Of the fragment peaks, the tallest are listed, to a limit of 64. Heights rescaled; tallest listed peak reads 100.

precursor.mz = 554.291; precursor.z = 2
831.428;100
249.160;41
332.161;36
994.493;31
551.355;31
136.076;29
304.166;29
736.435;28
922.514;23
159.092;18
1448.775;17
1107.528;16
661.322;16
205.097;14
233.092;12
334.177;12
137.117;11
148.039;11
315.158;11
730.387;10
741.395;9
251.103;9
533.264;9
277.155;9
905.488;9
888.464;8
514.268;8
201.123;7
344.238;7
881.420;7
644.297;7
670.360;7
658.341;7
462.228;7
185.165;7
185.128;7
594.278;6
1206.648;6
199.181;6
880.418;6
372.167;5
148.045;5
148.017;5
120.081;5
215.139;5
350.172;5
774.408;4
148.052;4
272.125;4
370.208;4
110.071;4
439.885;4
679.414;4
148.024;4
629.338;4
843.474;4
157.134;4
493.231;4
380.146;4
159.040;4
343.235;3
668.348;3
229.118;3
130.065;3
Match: LYGIQAFC[Carbamidomethyl]K[Label:13C(6)15N(2)] - very strong, 99%
Modified residues: carbamidomethylation on C8 and a heavy SILAC label on K9
Formula: C45[13C]6H78N10[15N]2O13S
Bonds covered: 7 of 8
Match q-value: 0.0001
From protein: GrpE protein homolog 1, mitochondrial (GRPEL1, Q9HAV7)
Protein positions: 101-109
Precursor neutral mass: 1106.567 Da
Order taken from the database: C8-K9
Fragment annotation: y2 (315.158), y3 (462.228), y4 (533.264), y5 (661.322), y6 (774.408), y7 (831.428), y8 (994.493), b2 (277.155), b3 (334.177), y1-H2O (137.117), y5-NH3 (644.297), a2 (249.160), int. GIQA (370.208), immonium F (120.081), immonium Y (136.076)

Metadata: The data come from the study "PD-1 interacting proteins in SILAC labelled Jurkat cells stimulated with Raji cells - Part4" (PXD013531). Species: Homo sapiens. The sample: strain: Jurkat T cells with heavy-labelled Raji B cells; material: PD-1-OST affinity-purified complexes from cell lysate; extract: Strep-Tactin affinity purification. The digesting enzyme was trypsin. Data were collected on Orbitrap Fusion Lumos. Peaks come from MaxQuant's processed lists, in which most multiply charged fragments are given as 1+.